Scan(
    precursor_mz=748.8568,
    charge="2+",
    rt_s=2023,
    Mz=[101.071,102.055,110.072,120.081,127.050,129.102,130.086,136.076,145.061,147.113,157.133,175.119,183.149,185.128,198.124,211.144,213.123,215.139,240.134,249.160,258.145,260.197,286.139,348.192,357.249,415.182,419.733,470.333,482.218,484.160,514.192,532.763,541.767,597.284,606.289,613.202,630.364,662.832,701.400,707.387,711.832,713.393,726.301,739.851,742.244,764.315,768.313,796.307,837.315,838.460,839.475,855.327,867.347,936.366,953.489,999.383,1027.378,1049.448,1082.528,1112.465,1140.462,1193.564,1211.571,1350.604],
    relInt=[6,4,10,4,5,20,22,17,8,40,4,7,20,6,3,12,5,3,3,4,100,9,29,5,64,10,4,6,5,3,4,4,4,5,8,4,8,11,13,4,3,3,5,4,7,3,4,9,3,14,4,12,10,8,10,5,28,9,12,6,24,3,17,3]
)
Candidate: [+57.0215]-DLEEDHAC[+57.0215]IPIK
Confidence: low, 50%
Could also be: D[+57.0215]LEEDHAC[+57.0215]IPIK, low, 40%
Observed mass: 1495.699 Da
Peak annotations, taking the likeliest candidate: y1+ 147.113, y2+ 260.197, y3+ 357.249, y4+ 470.333, y5+ 630.364, y6+ 701.400, y7+ 838.460, y7++ 419.733, y8+ 953.489, y9+ 1082.528, y9++ 541.767, y10+ 1211.571, y10++ 606.289, y11++ 662.832, b2+ 286.139, b3+ 415.182, b6+ 796.307, b7+ 867.347, b8+ 1027.378, b8++ 514.192, b9+ 1140.462, b11+ 1350.604, y1-H2O+ 129.102, y1-NH3+ 130.086, y9-H2O++ 532.763, y10-H2O+ 1193.564, y10-H2O++ 597.284, a1+ 145.061, a2+ 258.145, a6+ 768.313, a8+ 999.383, a9+ 1112.465, precursor-H2O++ 739.851, int(IP-CO) 183.149, int(IP) 211.144, int(HAC[+57.0215]I) 482.218, int(DHAC[+57.0215]) 484.160, E immonium 102.055, H immonium 110.072

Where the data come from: Species listed for the study: Homo sapiens and Mus musculus. Experimental condition: strain: 4T1 (breast cancer cell line); material: exosomes from cell culture supernatant; extract: sequential ultracentrifugation, tryptic digest. Proteins were proteolysed with trypsin. Fragmentation = HCD.